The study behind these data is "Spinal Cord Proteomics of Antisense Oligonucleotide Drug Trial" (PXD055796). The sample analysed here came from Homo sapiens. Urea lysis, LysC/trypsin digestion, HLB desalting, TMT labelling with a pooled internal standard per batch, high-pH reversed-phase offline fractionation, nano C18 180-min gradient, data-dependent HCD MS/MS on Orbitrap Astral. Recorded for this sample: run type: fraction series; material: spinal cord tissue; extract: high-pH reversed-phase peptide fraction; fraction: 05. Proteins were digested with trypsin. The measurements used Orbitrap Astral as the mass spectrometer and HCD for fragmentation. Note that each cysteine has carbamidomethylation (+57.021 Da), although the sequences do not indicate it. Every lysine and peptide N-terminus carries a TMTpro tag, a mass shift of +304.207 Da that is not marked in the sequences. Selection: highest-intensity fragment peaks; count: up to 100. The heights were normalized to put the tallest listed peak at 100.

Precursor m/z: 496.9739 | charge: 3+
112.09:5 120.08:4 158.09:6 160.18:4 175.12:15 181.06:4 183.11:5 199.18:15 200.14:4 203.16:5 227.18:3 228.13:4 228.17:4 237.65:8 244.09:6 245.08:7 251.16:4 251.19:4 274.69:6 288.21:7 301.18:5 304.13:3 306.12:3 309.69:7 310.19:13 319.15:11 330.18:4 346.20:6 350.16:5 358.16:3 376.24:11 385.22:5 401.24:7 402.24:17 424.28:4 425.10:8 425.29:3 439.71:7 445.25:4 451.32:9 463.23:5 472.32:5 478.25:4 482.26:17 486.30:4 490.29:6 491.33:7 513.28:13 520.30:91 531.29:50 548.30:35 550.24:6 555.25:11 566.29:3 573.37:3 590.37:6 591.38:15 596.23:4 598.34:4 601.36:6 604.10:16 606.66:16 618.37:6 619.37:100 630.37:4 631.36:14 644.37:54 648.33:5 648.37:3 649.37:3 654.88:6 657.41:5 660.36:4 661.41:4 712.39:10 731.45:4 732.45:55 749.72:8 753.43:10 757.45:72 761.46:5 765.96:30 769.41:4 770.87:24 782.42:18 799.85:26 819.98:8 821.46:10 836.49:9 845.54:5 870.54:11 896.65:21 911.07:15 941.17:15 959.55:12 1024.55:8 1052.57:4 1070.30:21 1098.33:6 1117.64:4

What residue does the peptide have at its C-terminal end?
That is arginine (R).

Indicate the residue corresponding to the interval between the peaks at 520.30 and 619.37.
The gap comes to 99.07. The residue that fits is valine (V), residue mass 99.07.

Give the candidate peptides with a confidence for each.
AGSVILLENLR
Chance of being right: 0.99

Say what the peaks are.
b4 = 619.37 | b3 = 520.30 | y6 = 757.45 | b5 = 732.45 | y5 = 644.37 | y4 = 531.29 | y3 = 402.24 | a4 = 591.38 | y1 = 175.12 | y4-H2O = 513.28 | y7 = 870.54 | y2 = 288.21 | y1-NH3 = 158.09 | b4-H2O = 601.36 | internal EN = 244.09 | Imm-R-NH3 = 112.09 | y3-NH3 = 385.22 | b6 = 845.54 | internal NL-CO = 200.14 | internal NL = 228.13